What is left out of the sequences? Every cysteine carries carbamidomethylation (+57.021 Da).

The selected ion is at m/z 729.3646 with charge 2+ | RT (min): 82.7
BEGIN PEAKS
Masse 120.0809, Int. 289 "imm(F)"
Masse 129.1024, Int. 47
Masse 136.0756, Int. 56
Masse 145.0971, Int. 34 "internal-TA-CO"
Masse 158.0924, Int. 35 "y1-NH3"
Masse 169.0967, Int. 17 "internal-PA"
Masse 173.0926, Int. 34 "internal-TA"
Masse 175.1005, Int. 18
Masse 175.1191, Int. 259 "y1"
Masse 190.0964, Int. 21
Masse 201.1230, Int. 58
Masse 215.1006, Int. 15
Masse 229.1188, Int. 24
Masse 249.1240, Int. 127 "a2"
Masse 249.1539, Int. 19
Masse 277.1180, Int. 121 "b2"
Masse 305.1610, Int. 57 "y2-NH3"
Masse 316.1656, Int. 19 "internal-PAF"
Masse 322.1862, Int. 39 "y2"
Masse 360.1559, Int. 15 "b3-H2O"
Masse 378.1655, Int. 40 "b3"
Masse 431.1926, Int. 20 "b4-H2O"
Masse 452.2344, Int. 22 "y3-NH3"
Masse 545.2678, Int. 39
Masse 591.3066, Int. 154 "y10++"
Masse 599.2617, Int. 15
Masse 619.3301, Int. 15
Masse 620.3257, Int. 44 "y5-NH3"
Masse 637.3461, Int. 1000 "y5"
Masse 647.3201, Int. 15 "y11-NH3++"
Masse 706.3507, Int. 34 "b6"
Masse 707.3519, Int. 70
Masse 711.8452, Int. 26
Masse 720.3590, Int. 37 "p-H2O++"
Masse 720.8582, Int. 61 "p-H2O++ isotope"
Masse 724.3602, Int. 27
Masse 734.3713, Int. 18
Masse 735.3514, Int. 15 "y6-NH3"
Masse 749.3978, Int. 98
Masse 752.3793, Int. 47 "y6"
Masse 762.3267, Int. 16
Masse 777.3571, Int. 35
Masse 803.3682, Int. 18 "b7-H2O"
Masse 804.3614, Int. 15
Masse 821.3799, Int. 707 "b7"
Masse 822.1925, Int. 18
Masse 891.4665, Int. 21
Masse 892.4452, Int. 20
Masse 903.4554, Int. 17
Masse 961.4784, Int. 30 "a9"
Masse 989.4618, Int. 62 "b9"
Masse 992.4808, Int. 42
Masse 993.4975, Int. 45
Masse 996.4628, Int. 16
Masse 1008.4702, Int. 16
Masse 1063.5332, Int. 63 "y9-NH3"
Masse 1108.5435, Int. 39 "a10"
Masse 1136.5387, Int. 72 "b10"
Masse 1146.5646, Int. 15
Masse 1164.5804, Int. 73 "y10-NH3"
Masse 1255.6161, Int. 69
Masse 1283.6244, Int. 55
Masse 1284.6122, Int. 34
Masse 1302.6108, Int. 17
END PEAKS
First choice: FETATRDPAFFR (0.99)
Modifications: none
Chemical formula: C67H96N18O19
Monoisotopic mass: 1456.7099 Da
Precursor mass error: +3.2 ppm
Backbone bonds with an ion: 7 of 11
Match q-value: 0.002
Cleavage: one end was not made by the enzyme
Residues the ladder does not order: F1-E2, A4-R6, P8-A9

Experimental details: Proteins were cut into peptides with trypsin. Acquired on Q Exactive HF.